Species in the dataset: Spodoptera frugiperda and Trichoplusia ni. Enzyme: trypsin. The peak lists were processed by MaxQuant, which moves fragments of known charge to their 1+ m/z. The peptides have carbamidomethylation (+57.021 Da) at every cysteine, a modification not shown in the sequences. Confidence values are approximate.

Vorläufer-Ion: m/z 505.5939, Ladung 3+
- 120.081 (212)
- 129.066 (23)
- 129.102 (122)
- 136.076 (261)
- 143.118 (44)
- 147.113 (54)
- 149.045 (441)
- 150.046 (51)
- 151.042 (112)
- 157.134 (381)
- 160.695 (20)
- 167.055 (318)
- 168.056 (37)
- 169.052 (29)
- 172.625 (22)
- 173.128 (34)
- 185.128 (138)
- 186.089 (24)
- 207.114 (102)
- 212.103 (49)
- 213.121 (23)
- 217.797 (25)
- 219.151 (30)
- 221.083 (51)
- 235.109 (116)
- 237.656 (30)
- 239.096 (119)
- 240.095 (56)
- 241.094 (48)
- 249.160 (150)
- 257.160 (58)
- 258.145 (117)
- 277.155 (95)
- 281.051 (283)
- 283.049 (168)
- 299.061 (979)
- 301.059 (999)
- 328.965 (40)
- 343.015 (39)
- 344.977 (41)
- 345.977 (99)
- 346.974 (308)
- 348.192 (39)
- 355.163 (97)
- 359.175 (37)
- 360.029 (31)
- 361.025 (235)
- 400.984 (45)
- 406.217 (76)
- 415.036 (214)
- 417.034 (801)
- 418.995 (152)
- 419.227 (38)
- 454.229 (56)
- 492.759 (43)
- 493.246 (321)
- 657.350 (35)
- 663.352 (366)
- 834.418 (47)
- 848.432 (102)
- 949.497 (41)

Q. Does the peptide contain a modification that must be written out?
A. No, none to report.

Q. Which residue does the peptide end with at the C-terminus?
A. Lysine, written K.

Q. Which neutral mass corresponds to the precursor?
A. 1513.760 Da, from (m/z − 1.00728) × 3.

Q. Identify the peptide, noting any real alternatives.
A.
1. ALYAFTGQGISMQK (99%)

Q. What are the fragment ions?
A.
y1	147.11
y3	406.22
y4	493.25
y6	663.35
y8	848.43
b2	185.13
b3	348.19
b4	419.23
y1-H2O	129.10
y2-H2O	257.16
y2-NH3	258.15
b8-H2O	834.42
a2	157.13
imm(F)	120.08
imm(Y)	136.08

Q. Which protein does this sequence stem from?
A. Spectrin beta chain, non-erythrocytic 1 (LOC118278469, A0A9R0E5Y1, Spodoptera frugiperda), residues 878 to 891 (other genes whose proteins hold it: 2).

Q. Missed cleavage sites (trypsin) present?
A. There are none.